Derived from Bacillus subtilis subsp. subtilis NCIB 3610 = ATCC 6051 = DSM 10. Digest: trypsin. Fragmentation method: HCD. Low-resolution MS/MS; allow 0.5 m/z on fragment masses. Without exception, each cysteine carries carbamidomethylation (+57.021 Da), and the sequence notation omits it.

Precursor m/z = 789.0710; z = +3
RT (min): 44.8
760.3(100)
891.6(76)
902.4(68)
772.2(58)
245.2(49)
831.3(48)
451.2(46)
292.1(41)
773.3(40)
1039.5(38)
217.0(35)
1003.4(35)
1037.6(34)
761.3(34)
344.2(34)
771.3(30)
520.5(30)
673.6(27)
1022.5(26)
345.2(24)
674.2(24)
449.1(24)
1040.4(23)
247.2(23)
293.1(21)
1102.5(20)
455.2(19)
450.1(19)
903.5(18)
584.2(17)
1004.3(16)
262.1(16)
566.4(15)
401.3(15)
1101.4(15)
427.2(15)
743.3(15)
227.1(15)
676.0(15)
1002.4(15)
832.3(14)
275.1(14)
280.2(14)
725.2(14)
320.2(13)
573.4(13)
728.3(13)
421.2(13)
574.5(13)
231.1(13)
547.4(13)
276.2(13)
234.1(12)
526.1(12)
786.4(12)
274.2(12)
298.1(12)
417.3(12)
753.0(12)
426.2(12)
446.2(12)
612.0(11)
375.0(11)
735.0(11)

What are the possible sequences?
YKYEPLSQGFLHAAPPDIYR
Match confidence: 0.99

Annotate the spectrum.
y6 = 760.3 | y16(2+) = 891.6 | y8 = 902.4 | y7 = 831.3 | y3 = 451.2 | b2 = 292.1 | y9 = 1039.5 | y18(2+) = 1037.6 | y6 M+1 = 761.3 | y9-17 = 1022.5 | y9 M+1 = 1040.4 | b3 = 455.2 | y8 M+1 = 903.5 | b4 = 584.2 | y4 = 566.4 | y19(2+) = 1101.4 | a3 = 427.2 | y6-17 or y13(2+) = 743.3 | y7 M+1 = 832.3 | b2-17 = 275.1 | y2-18 = 320.2 | y14(2+) = 786.4

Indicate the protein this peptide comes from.
Uncharacterized aminotransferase YhxA (yhxA, P33189), residues 170 to 189.

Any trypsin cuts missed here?
1; cleavage was missed after K2.

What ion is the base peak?
The ion y6 gives the peak at m/z 760.3; it corresponds to the last 6 residues (PPDIYR), charge 1+.